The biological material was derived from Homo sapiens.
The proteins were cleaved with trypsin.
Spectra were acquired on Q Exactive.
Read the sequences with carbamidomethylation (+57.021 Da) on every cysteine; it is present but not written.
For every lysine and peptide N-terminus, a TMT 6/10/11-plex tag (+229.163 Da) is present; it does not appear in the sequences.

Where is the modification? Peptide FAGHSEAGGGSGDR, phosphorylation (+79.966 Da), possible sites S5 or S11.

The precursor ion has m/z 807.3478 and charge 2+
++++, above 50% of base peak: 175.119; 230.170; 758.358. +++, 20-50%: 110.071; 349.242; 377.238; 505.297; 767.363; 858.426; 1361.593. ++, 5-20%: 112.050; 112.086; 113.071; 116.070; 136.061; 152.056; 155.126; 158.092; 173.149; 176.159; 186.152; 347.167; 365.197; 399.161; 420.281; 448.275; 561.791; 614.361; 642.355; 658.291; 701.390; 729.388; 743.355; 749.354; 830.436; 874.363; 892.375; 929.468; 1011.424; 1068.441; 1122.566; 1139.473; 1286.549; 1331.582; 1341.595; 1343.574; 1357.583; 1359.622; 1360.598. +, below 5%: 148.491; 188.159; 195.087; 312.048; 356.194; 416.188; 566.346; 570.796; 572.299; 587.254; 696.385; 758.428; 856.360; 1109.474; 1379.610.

S11 accounts for b(5) at 729.388, b(6) at 858.426 and b(7) at 929.468, which S5 cannot do. With the modification at S11, the peptide reads FAGHSEAGGGS(+79.97)GDR.

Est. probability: 0.99
Peaks accounted for:
- 175.119: y(1)
- 347.167: y(3)
- 377.238: b(1)
- 448.275: b(2)
- 505.297: b(3)
- 642.355: b(4)
- 729.388: b(5)
- 858.426: b(6)
- 929.468: b(7)
- 158.092: y(1)-NH3
- 416.188: y(4)-H3PO4
- 587.254: y(7)-H3PO4
- 658.291: y(8)-H3PO4
- 874.363: y(10)-H3PO4
- 1011.424: y(11)-H3PO4
- 1068.441: y(12)-H3PO4
- 1139.473: y(13)-H3PO4
- 1341.595: b(13)-H3PO4
- 349.242: a(1)
- 420.281: a(2)
- 614.361: a(4)
- 701.390: a(5)
- 830.436: a(6)
- 758.358: precursor-H3PO4++
- 195.087: internal-GH
- 110.071: immonium H
- 112.086: immonium R-NH3
- 230.170: tag ion